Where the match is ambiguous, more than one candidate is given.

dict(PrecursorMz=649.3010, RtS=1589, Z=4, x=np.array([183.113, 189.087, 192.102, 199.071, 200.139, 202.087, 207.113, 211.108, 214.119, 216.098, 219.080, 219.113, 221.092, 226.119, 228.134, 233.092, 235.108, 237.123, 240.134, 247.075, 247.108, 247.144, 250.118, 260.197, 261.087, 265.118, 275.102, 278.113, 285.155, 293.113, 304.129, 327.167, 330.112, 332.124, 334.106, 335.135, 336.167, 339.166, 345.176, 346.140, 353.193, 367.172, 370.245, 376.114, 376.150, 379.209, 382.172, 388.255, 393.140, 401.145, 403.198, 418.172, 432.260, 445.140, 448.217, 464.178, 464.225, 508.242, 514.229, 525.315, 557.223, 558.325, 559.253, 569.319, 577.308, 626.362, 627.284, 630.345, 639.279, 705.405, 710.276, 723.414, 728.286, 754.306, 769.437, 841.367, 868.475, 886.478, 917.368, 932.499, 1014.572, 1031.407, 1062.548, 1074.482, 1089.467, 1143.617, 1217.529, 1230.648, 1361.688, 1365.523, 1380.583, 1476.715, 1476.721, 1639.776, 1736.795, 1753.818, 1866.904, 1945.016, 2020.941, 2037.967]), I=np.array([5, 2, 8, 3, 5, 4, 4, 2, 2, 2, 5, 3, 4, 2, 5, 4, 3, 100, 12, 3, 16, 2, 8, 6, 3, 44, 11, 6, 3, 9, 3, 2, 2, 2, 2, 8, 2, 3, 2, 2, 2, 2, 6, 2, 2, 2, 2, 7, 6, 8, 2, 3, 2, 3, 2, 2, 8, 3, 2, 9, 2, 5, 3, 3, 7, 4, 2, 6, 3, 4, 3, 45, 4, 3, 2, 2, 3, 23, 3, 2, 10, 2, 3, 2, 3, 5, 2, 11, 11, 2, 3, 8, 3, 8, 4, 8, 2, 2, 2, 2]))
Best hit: TYEYGNINYDMSEKYPTHQLK
How sure: 99%
PTMs: none; Molecular formula: C116H168N28O38S; Protein: ABC transporter I family member 1, putative (PF3D7_0319700, O97278); Organism: Plasmodium falciparum; Stretches of unproven order: T1-Y2, E3-Y4, G5-N6, L20-K21
Peak assignments: internal-NI-CO at 200.139, internal-MS at 219.080, internal-YG at 221.092, internal-NI at 228.134, a2 at 237.123, internal-DM at 247.075, b2-H2O at 247.108, internal-NY-CO at 250.118, y2 at 260.197, b2 at 265.118, internal-YE-H2O at 275.102, internal-NY at 278.113, internal-GNI at 285.155, internal-YE at 293.113, internal-SEK-H2O at 327.167, internal-DMS at 334.106, internal-YGN at 335.135, internal-PTH at 336.167, internal-SEK at 345.176, internal-THQ at 367.172, y3-H2O at 370.245, b3-H2O at 376.150, internal-HQL at 379.209, y3 at 388.255, internal-NYD at 393.140, internal-YGNI at 448.217, internal-EYGN at 464.178, internal-PTHQ at 464.225, internal-SEKY at 508.242, y4 at 525.315, b4 at 557.223, internal-PTHQL at 577.308, y5 at 626.362, y6-H2O at 705.405, b6-H2O at 710.276, y6 at 723.414, b6 at 728.286, b7 at 841.367, y7-H2O at 868.475, y7 at 886.478, y8 at 1014.572, y9 at 1143.617, y10 at 1230.648, y11 at 1361.688, y12 at 1476.715, y13 at 1639.776, y14-NH3 at 1736.795, y14 at 1753.818, y15 at 1866.904, y17-NH3 at 2020.941, y17 at 2037.967

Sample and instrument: This one is from Plasmodium falciparum 3D7. Conditions of this sample: strain: 3D7; genotype: PfMed31 HA-tagged; treatment: bait: PfMed31-HA. The peptides come from proteins digested with trypsin. MS instrument: Q Exactive.